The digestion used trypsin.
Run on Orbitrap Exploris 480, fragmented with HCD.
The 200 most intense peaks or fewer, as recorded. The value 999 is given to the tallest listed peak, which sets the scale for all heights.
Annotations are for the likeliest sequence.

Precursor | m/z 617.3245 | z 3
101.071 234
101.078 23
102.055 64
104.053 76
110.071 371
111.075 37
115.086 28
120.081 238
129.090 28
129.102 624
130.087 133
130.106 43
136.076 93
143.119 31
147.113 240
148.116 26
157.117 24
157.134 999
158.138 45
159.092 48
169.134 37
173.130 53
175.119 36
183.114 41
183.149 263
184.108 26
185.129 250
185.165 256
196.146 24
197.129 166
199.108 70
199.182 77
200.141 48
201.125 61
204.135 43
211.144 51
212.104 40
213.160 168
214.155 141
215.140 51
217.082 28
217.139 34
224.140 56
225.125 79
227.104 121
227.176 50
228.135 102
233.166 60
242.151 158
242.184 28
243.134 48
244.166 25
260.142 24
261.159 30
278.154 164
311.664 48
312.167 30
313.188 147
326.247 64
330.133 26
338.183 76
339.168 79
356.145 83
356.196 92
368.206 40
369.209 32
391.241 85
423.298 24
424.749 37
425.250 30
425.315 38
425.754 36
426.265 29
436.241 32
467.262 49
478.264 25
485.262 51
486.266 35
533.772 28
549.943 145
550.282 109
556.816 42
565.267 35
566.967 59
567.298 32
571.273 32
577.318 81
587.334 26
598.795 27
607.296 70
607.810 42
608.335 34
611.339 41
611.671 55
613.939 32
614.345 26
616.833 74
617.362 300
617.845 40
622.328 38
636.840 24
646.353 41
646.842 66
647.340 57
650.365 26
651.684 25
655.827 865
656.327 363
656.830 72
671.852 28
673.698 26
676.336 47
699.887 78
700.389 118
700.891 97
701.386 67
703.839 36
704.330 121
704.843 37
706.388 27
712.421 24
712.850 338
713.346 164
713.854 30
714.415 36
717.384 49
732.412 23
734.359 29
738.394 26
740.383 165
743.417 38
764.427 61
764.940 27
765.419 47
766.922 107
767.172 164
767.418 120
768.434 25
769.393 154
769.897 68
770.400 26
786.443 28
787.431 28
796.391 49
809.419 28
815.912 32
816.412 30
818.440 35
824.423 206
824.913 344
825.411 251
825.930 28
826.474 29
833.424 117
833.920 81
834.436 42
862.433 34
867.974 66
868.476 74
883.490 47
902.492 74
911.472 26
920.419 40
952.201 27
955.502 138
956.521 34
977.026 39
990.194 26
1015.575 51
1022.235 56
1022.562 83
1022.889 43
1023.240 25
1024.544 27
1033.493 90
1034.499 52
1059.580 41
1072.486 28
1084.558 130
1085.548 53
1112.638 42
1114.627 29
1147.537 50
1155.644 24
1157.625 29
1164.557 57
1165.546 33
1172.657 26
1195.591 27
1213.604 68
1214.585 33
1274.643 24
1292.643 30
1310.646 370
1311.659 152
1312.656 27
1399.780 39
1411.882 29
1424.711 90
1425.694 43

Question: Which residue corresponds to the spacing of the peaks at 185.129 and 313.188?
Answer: The observed gap, 128.059, agrees with the residue mass of glutamine (Q), 128.059.

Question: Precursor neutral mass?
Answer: Taking the proton mass 1.00728 off the m/z and then multiplying by 3 gives 1848.952 Da.

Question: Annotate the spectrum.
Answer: y_1 147.113; y_2 278.154; y_3 391.241; y_4 577.318; y_5 740.383; y_7 955.502; y_7 2+ 478.264; y_8 1084.558; y_9 1213.604; y_9 2+ 607.296; y_10 1310.646; y_10 2+ 655.827; y_11 1424.711; y_11 2+ 712.850; y_12 2+ 769.393; y_13 2+ 833.424; b_2 185.129; b_3 313.188; y_1-H2O 129.102; y_1-NH3 130.087; y_2-H2O 260.142; y_8-H2O 2+ 533.772; y_9-H2O 1195.591; y_9-NH3 2+ 598.795; y_10-H2O 1292.643; y_11-H2O 2+ 703.839; y_11-NH3 2+ 704.330; y_13-H2O 2+ 824.423; y_13-NH3 2+ 824.913; a_2 157.134; int NP-CO 184.108; int PE-CO 199.108; int LN-CO 200.141; int NP 212.104; int IQ-CO 214.155; int ES 217.082; int PE 227.104; int LN 228.135; int IQ 242.151; int PEE 356.145; int QLN 356.196; int PEESK 571.273; immonium Q 101.071; immonium E 102.055; immonium M 104.053; immonium Y 136.076; immonium W 159.092; y_1-H2O iso1 130.106; y_1 iso1 148.116; a_2 iso1 158.138; y_10 2+ iso1 656.327; y_10 2+ iso2 656.830; y_11 2+ iso1 713.346; y_12 2+ iso1 769.897; y_12 2+ iso2 770.400; y_13-NH3 2+ iso1 825.411; y_13 2+ iso1 833.920; y_10 iso1 1311.659; y_10 iso2 1312.656

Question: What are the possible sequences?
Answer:
* AIQLNPEESKYWLMK	99%

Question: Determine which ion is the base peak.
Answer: That peak, m/z 157.134, is a_2: the first 2 residues (AI), charge 1+, minus CO.

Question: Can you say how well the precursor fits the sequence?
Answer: Computed m/z 617.3221, giving +3.9 ppm error.